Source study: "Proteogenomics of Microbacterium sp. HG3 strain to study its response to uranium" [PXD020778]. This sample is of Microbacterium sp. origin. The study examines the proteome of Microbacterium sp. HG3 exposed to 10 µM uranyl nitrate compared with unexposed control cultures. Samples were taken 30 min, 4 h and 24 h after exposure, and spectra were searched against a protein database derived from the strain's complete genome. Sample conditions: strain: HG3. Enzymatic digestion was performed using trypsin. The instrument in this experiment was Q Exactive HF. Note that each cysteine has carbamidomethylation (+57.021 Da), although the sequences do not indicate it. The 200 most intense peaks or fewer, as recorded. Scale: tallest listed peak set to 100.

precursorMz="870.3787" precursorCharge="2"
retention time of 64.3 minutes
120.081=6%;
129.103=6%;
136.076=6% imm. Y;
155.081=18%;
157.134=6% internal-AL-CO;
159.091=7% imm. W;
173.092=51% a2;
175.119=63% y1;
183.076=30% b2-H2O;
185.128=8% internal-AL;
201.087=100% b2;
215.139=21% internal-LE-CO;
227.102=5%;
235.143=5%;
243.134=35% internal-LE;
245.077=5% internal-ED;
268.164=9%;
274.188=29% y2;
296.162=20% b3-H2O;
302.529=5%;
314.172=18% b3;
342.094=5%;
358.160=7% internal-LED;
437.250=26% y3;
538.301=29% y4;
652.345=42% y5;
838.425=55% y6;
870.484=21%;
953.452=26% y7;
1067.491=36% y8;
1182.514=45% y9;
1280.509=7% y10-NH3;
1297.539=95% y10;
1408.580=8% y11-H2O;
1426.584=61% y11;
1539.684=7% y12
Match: EALEDDNDWNTYVR, probability 0.99
Formula: C74H106N20O29; Error: -0.4 ppm; Intensity explained: 91%; Cleavages seen: 12 of 13; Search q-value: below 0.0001